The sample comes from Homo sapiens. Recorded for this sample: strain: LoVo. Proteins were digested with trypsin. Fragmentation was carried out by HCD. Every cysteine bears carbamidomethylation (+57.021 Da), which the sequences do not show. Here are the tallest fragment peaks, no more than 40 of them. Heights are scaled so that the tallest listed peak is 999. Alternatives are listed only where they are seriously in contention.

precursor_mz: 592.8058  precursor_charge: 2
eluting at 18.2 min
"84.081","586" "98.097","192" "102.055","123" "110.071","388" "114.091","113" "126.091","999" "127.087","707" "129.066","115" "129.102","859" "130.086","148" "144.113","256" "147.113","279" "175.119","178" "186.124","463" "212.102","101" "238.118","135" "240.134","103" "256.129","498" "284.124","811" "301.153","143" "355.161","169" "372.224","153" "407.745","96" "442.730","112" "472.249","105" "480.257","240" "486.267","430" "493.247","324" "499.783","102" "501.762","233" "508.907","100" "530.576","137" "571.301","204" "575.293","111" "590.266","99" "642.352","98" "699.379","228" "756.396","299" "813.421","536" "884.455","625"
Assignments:
147.113: y1
372.224: y4
486.267: y6
642.352: y8
699.379: y9
756.396: y10
813.421: y11
884.455: y12
442.730: y12++
301.153: b2
129.102: y1-H2O
130.086: y1-NH3
284.124: b2-NH3
355.161: b3-NH3
144.113: a1
212.102: GGP internal
84.081: K-NH3 immonium
102.055: E immonium
Putative peptide: (+43.01)-KEAGGGGVGGPGAK
Confidence in the match: high
Modified residues: carbamylation on the N-terminus
Formula: C48H81N17O18
Monoisotopic mass: 1183.5945 Da
Error: +2.1 ppm
Share of listed intensity explained: 51%
Bond coverage: 8 of 13
Protein's organism: Homo sapiens